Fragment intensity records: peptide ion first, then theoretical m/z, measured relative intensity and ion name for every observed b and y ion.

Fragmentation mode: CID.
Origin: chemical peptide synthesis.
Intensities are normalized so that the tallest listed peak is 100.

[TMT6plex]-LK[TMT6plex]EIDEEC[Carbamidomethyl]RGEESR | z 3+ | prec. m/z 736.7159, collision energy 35
262.151	28	y2
343.254	4	b1
367.183	14	y6^2
391.194	8	y3
415.281	6	b3^2
447.198	37	y7^2
471.823	3	b4^2
511.720	15	y8^2
520.236	3	y4
529.337	23	b5^2
576.241	100	y9^2
577.258	15	y5
593.858	7	b6^2
633.754	3	y10^2
658.379	7	b7^2
690.296	29	y11^2
754.818	1	y12^2
816.445	5	b9^2
829.555	13	b3
844.956	39	b10^2
893.389	2	y7
909.477	16	b11^2
933.447	5	y13^2
942.639	5	b4
973.998	57	b12^2
1017.514	17	b13^2
1057.666	55	b5
1151.475	4	y9
1186.708	5	b6
1315.751	18	b7

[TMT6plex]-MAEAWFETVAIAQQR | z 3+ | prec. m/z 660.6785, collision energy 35
303.178	8	y2
343.701	8	y6^2
431.236	50	y3
432.248	25	b2
502.273	50	y4
561.290	17	b3
581.814	17	y10^2
615.357	42	y5
632.328	100	b4
686.394	58	y6
785.463	8	y7
818.407	17	b5
1162.621	8	y10

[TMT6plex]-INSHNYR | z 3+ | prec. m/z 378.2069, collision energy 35
175.119	7	y1
295.146	34	y4^2
338.182	34	y2
341.198	22	b4^2
343.254	9	b1
395.683	3	y6^2
398.219	25	b5^2
452.225	100	y3
457.297	28	b2
479.751	7	b6^2
544.329	40	b3
589.284	9	y4
676.316	1	y5
681.388	1	b4

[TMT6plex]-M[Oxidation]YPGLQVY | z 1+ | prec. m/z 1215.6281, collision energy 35
377.206	6	b1
522.292	1	y4
540.269	25	b2
637.322	2	b3
676.366	31	y6
694.343	5	b4
807.427	24	b5
839.430	30	y7
935.486	52	b6
1034.554	100	b7

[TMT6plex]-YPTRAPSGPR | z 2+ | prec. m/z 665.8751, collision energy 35
272.172	8	y2
329.193	8	y3
393.234	100	b1
409.740	2	b5^2
416.225	5	y4
458.266	5	b6^2
469.762	43	y9^2
490.286	8	b2
501.782	8	b7^2
513.278	30	y5
530.293	10	b8^2
578.819	32	b9^2
584.315	45	y6
591.334	12	b3
740.416	5	y7
747.435	22	b4
818.472	12	b5
938.517	45	y9
1002.557	5	b7
1059.578	10	b8
1156.631	32	b9

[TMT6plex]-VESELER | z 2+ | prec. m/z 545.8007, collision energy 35
175.119	37	y1
273.648	3	y4^2
304.162	4	y2
317.164	1	y5^2
329.239	17	b1
417.246	59	y3
458.281	44	b2
633.320	36	y5
674.356	100	b4
762.363	34	y6
787.440	55	b5
916.482	95	b6

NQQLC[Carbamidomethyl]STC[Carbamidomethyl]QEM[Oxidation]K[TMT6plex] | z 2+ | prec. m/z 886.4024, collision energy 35
371.167	33	b3
376.276	42	y1
484.251	37	b4
521.249	1	y6^2
523.311	25	y2
564.765	3	y7^2
644.282	33	b5
652.354	38	y3
701.322	14	y9^2
731.314	15	b6
765.352	63	y10^2
780.412	45	y4
829.381	22	y11^2
832.362	19	b7
940.443	53	y5
992.392	10	b8
1041.491	48	y6
1120.451	12	b9
1128.523	75	y7
1249.494	15	b10
1288.553	100	y8
1396.529	11	b11
1401.637	34	y9
1529.696	10	y10